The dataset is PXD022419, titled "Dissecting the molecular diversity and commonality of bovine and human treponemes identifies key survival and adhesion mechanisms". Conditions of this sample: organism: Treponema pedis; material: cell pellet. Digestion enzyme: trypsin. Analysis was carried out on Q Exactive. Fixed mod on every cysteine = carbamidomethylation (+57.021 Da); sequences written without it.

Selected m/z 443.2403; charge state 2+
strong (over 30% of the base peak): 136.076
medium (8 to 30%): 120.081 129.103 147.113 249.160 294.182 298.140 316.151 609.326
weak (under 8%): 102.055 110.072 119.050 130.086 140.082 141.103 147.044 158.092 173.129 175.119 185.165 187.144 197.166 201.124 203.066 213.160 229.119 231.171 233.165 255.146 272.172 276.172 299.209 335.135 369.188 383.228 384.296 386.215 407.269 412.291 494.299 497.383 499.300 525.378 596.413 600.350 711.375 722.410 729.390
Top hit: YLDSIFK - 0.98
Monoisotopic mass: 884.4644 Da | Precursor error: +1.9 ppm | Explained intensity: 72% | Bonds covered: 6 of 6 | Residues whose order the peaks leave open: none
Peaks accounted for: 147.113 is y1; 294.182 is y2; 407.269 is y3; 494.299 is y4; 609.326 is y5; 722.410 is y6; 129.103 is y1-H2O; 130.086 is y1-NH3; 276.172 is y2-H2O; 249.160 is a2; 173.129 is internal SI-CO; 201.124 is internal SI; 203.066 is internal DS; 229.119 is internal LD; 298.140 is internal LDS-H2O; 316.151 is internal LDS; 120.081 is immonium F; 136.076 is immonium Y
Another precursor seems to contribute: KGLLLAETLNPR, charge 3, m/z 442.27; its peaks: 175.119 is y1; 272.172 is y2; 299.209 is b3; 386.215 is y3; 412.291 is b4; 499.300 is y4; 525.378 is b5; 596.413 is b6; 600.350 is y5; 729.390 is y6